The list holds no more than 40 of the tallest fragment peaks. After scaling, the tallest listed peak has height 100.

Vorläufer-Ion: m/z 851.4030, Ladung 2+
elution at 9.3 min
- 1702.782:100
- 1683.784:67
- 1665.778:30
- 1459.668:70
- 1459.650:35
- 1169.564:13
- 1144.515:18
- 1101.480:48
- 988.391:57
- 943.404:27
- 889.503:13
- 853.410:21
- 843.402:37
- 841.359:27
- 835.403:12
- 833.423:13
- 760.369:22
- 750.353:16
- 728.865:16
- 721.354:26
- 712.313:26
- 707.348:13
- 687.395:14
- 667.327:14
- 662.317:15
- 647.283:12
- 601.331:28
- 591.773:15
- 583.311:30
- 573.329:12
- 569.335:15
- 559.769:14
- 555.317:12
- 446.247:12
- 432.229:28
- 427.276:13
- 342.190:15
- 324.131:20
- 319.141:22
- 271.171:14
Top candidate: EITGTVIM(ox)ETDYDAK - fairly high
Modifications: oxidation on M8
Calculated mass: 1700.7815 Da
Precursor error: +5.9 ppm
Explained intensity: 27%
Bond coverage: 5 of 14
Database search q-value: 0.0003
Source protein: RNA-binding protein, putative (PBK173_000318300, A0A0Y9YAZ8)
Species: Plasmodium berghei
Neutral mass: 1700.791 Da
Order taken from the database: E1-I2, T3-V6, T10-K15
Annotated peaks: 712.313 [y6] | 841.359 [y7] | 988.391 [y8] | 1101.480 [y9] | 1459.668 [y13] | 591.773 [y10-H2O++] | 583.311 [b6-H2O]

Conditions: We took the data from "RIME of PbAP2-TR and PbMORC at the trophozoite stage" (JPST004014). The material is from Plasmodium berghei. Sample details: material: parasites from infected mouse whole blood; time: 12 h post infection (trophozoite stage); extract: anti-GFP chromatin immunoprecipitation (RIME). Proteins were proteolysed with trypsin.